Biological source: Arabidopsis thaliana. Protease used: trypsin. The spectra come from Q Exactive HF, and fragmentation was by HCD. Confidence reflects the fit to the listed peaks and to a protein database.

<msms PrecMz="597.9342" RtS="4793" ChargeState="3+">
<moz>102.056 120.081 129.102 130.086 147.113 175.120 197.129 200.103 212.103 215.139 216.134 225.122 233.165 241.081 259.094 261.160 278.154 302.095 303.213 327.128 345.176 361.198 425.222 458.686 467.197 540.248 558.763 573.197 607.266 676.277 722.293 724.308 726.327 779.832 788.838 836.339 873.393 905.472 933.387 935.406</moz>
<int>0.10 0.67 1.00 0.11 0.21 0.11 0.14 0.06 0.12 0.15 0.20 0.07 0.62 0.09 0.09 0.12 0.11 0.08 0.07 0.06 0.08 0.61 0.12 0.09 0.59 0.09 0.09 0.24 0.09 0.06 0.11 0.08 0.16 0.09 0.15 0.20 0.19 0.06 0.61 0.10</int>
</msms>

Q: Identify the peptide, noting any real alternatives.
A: SKEESDDKFWDFMK
Estimated probability: 99%

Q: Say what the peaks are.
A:
imm(E)	102.056
imm(F)	120.081
y1-H2O	129.102
y1-NH3	130.086
y1	147.113
b2	216.134
y2	278.154
b3	345.176
y3	425.222
y4	540.248
y8(2+)	558.763
y9-H2O(2+)	607.266
b6	676.277
y11(2+)	724.308
y5	726.327
y12-H2O(2+)	779.832
y12(2+)	788.838
y6	873.393